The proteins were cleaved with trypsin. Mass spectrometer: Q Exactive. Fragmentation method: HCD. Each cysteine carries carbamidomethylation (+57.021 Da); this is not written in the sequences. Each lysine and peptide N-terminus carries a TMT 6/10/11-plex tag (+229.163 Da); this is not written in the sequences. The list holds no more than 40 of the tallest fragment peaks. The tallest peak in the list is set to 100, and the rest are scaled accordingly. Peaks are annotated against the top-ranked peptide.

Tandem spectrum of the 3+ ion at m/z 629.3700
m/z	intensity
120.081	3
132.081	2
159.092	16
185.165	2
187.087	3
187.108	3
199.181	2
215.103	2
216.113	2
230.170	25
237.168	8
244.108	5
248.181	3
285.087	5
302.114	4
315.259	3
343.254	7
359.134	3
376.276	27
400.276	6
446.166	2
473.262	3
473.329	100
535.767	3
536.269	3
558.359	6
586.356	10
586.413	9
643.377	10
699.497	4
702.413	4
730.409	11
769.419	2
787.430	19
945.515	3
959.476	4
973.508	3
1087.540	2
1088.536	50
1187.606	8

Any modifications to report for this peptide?
No, nothing to report.

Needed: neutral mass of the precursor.
With 1.00728 as the proton mass, (m/z − 1.00728) × 3 = 1885.088 Da.

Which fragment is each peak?
473.329 [y2], 1088.536 [b8], 376.276 [y1], 230.170 [tag ion], 787.430 [b6], 159.092 [imm(W)], 730.409 [b5], 643.377 [b4], 586.356 [b3], 586.413 [y3], 237.168 [y2++], 1187.606 [b9], 343.254 [b1], 400.276 [b2], 558.359 [a3], 244.108 [internal GW], 699.497 [y4], 302.114 [internal WD], 702.413 [a5], 187.108 [internal DV-CO], 945.515 [a7], 315.259 [a1], 359.134 [internal GWD], 973.508 [b7], 769.419 [b6-H2O], 446.166 [internal SGWD], 215.103 [internal DV], 216.113 [internal GW-CO]

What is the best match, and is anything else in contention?
LGWGSGWDVLLPK, probability 99%

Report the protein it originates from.
Ribonucleases P/MRP protein subunit POP1 (POP1, Q99575), residues 612 to 624.

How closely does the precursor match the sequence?
+0.8 ppm, based on a calculated m/z of 629.3695.